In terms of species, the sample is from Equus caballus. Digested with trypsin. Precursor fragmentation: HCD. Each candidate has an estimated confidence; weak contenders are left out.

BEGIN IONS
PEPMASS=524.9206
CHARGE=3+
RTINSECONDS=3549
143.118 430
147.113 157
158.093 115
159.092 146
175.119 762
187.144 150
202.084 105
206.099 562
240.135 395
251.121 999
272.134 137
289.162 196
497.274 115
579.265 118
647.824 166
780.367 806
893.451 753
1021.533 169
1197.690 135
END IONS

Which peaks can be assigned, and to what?
175.119 y1 +R; 289.162 y2 +N; 780.367 y6; 893.451 y7 +I; 1021.533 y8 +K; 647.824 y11^2 +SGE; 158.093 y1-NH3; 272.134 y2-NH3; 251.121 a2

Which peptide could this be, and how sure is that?
1. MFSGEKINFTENR (prob. 99%)

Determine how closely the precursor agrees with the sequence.
The mass error is -0.2 ppm, as the calculated m/z is 524.9207.